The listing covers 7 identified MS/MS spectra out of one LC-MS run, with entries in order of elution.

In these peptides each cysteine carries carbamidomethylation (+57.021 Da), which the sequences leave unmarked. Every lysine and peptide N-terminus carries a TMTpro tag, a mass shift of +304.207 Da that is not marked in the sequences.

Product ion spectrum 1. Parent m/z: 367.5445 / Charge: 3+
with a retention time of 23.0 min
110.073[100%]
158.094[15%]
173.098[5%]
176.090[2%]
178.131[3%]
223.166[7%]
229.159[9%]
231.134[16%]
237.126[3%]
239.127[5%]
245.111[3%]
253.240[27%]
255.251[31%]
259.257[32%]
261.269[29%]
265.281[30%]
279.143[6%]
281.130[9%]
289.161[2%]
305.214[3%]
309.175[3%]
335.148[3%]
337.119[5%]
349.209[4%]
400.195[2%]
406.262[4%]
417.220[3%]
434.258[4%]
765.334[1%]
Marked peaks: imm H at 110.073, y1-NH3 at 158.094, y3 at 289.161, cleaved tag at 305.214, y4-NH3 at 400.195, a1 at 406.262, y4 at 417.220, b1 at 434.258
Proposed sequence: ELHQGGR, probability 0.90
Modifications: only the fixed ones
Formula: C40[13C]7H78N14[15N]2O14
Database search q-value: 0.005

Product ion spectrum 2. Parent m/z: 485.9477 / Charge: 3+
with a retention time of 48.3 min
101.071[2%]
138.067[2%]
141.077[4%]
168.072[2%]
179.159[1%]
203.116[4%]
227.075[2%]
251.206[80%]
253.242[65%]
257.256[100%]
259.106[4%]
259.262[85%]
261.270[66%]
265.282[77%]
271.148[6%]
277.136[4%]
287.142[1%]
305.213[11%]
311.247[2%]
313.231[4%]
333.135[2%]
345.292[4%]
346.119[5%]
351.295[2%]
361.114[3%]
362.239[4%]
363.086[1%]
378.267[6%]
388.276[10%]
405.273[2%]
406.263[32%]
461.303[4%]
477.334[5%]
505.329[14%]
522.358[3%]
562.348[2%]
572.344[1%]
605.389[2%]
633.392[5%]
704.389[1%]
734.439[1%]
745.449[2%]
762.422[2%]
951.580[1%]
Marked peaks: imm Q at 101.071, cleaved tag at 305.213, a1 at 378.267, b1 at 406.263, a2 at 477.334, b2 at 505.329, a3 at 605.389, b3 at 633.392, a4 at 734.439, b4 at 762.422
Proposed sequence: TVQEKEN, probability 0.90
Modifications: only the fixed ones
Formula: C50[13C]14H108N12[15N]4O21
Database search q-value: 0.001

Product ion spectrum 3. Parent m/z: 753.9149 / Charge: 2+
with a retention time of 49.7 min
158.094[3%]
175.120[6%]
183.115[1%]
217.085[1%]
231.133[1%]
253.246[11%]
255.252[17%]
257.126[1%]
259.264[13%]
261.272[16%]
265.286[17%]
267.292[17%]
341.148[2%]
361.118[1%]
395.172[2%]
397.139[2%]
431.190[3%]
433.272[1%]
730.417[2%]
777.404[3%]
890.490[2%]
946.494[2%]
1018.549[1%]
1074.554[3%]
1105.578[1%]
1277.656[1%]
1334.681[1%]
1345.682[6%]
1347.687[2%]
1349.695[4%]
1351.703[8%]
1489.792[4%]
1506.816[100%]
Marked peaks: y1-NH3 at 158.094, y1 at 175.120, b1 at 433.272, y6 at 730.417, b4 at 777.404, b5 at 890.490, y8 at 946.494, b6 at 1018.549, y9 at 1074.554, b7 at 1105.578, precursor at 1506.816
Proposed sequence: QQSELQSQVR, probability 0.90
Modifications: only the fixed ones
Formula: C56[13C]7H108N18[15N]2O22
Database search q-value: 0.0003

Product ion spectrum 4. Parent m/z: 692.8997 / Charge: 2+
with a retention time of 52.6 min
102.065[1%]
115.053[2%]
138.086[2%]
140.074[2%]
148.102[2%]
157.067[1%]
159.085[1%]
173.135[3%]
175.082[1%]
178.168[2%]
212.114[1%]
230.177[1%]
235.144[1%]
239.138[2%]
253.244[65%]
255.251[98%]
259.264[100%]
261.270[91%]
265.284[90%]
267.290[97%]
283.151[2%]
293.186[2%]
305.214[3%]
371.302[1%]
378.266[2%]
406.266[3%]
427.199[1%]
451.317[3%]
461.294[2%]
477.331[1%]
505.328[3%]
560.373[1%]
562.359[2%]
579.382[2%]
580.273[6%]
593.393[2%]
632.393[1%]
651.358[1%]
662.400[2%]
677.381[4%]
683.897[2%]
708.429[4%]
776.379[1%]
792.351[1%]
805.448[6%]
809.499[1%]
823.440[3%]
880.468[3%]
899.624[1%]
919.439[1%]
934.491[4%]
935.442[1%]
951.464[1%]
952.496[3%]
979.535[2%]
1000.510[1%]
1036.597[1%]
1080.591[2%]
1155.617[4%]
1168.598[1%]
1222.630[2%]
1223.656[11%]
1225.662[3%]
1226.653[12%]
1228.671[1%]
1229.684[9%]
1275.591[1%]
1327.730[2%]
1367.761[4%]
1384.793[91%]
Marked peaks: cleaved tag at 305.214, a1 at 378.266, b1 at 406.266, y1 at 451.317, a2 at 477.331, b2 at 505.328, b3 at 562.359, y2 at 579.382, b4 at 677.381, precursor-H2O^2+ at 683.897, y3 at 708.429, y4-H2O at 805.448, y4 at 823.440, y5 at 880.468, b6 at 934.491, y6 at 979.535, precursor at 1384.793
Proposed sequence: TVGDEQK, probability 0.90
Modifications: only the fixed ones
Formula: C47[13C]14H103N11[15N]4O20
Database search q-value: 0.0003

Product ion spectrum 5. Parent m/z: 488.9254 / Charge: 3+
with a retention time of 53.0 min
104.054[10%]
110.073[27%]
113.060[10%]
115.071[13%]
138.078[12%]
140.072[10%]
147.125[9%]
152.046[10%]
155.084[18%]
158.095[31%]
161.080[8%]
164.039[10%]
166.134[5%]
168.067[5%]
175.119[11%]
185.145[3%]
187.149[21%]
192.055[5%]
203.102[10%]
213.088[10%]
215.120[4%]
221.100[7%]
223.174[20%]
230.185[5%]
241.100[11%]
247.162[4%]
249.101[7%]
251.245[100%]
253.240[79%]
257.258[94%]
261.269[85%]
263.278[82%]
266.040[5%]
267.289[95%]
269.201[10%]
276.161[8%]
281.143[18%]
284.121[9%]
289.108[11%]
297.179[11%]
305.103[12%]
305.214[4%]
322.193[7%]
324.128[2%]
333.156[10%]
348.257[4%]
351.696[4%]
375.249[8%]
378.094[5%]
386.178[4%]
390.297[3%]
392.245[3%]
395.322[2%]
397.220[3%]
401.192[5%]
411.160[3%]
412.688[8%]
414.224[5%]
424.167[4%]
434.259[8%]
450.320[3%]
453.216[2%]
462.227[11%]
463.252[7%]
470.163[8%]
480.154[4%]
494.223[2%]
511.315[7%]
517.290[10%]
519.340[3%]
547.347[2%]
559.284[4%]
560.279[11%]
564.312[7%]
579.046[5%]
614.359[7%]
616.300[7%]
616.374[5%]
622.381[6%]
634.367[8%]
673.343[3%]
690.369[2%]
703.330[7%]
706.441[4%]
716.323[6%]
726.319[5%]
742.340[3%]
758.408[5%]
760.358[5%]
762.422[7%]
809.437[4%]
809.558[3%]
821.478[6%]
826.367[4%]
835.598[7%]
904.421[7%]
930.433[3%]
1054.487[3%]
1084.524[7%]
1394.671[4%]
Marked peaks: y1-NH3 at 158.095, y1 at 175.119, cleaved tag at 305.214, b1 at 434.259, y4 at 462.227, a2 at 519.340, b2 at 547.347, y5 at 559.284, y6 at 616.300, b3-H2O at 616.374, b3 at 634.367, y7 at 703.330, y8-H2O at 742.340, y8 at 760.358, b5 at 762.422
Proposed sequence: ELSAGSGPGETR, probability 0.90
Modifications: only the fixed ones
Formula: C54[13C]7H102N16[15N]2O23
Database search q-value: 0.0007

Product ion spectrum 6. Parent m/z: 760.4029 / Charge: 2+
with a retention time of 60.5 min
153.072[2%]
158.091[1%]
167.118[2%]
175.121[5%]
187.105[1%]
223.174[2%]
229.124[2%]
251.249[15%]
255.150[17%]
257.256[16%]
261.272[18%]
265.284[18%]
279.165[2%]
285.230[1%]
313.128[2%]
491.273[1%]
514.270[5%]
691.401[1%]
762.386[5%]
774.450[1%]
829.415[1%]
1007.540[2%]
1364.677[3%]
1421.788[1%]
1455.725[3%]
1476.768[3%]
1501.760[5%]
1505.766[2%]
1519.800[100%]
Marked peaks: y1-NH3 at 158.091, y1 at 175.121, y2-NH3 at 255.150, b2 at 491.273, y4 at 514.270, b4 at 691.401, y7 at 829.415, precursor at 1519.800
Proposed sequence: GESLTVDNQPR, probability 0.90
Modifications: only the fixed ones
Formula: C57[13C]7H107N17[15N]2O23
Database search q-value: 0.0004

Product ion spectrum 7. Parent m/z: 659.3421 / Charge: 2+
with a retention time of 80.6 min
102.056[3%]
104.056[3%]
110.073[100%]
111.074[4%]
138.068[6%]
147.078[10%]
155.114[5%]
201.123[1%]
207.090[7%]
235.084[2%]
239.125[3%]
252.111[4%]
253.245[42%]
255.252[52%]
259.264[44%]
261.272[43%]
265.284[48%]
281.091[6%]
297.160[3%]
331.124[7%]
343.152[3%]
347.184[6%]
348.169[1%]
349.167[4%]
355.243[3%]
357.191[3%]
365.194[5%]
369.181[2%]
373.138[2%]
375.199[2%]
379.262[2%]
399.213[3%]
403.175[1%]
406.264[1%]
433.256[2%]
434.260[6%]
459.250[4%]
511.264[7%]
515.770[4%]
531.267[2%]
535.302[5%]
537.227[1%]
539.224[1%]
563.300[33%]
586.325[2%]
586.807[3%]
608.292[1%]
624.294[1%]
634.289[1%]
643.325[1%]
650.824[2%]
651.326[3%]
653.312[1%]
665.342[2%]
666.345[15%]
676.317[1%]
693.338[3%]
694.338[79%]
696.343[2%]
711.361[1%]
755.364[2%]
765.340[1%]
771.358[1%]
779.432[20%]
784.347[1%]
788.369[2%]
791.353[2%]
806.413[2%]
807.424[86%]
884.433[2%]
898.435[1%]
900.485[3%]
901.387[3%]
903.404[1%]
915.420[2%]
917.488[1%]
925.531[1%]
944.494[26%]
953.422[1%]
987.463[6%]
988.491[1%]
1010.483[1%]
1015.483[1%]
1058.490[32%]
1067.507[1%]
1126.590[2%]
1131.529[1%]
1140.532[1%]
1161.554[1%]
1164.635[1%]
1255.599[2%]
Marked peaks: imm E at 102.056, imm H at 110.073, y1 at 147.078, int. HN at 252.111, int. IHN at 365.194, a1 at 406.264, b1 at 434.260, y4 at 511.264, a2 at 535.302, b2 at 563.300, precursor-NH3^2+ at 650.824, precursor-NH3^2+ M+1 at 651.326, a3 at 666.345, b3-H2O at 676.317, b3 at 694.338, a4 at 779.432, b4 at 807.424, y7 at 884.433, b5 at 944.494
Proposed sequence: EEMIHNLQ, probability 0.85; else another sequence or form, probability 0.15
Modifications: only the fixed ones
Formula: C50[13C]7H93N13[15N]2O18S
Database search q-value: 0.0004

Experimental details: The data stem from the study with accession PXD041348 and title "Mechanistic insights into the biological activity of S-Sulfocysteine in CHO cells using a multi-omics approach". Derived from Cricetulus griseus. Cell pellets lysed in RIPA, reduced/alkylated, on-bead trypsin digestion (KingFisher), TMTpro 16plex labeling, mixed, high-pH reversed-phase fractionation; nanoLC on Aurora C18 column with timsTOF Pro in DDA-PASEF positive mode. Experimental condition: run type: fraction series; strain: CHO-K1 GS; material: cells; extract: tryptic peptides, high pH reversed-phase fraction; fraction: fraction 1. The digest was prepared with trypsin. Analysis was carried out on timsTOF Pro.